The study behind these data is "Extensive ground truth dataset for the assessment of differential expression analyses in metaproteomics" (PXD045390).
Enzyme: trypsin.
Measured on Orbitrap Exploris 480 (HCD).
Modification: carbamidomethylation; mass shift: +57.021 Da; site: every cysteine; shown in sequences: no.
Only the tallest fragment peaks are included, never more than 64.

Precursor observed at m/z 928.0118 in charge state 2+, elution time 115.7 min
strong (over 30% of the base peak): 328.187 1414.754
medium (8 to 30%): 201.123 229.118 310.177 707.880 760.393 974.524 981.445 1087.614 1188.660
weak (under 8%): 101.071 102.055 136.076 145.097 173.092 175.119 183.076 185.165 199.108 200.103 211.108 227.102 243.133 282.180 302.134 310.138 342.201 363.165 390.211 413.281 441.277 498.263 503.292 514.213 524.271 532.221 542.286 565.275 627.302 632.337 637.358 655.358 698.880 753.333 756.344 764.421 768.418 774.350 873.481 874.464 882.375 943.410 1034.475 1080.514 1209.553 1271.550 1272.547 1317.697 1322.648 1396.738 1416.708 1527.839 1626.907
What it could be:
#1 EVVLPETITIQELSQR, probability 0.99
Mods: none; Molecular formula: C81H139N21O28; Mass error: -0.4 ppm; Explained intensity: 74%; Bond coverage: 13 of 15; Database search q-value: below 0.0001; Measured neutral mass: 1854.009 Da; Order not fixed by the main ion series: E1-V2, S14-Q15
Annotation: imm Q 101.071, a1 102.055, y1 175.119, internal PE-CO 199.108, a2 201.123, b2-H2O 211.108, internal PE 227.102, b2 229.118, internal EL 243.133, b3-H2O 310.177, b3 328.187, y3 390.211, b4 441.277, y4 503.292, internal PETIT 542.286, y5 632.337, y12-H2O++ 698.880, y12++ 707.880, y6 760.393, y13++ 764.421, b7 768.418, y7 873.481, y8 974.524, y9 1087.614, y10 1188.660, y11 1317.697, y12-H2O 1396.738, y12 1414.754, y13 1527.839, y14 1626.907
Likely interfering peptide: TAETELEVVEGMQFDR (2+), giving b2 173.092, b3 302.134, b5 532.221, y4 565.275, y6 753.333, b7 774.350, y7 882.375, y8 981.445, y9 1080.514, y10 1209.553, y11 1322.648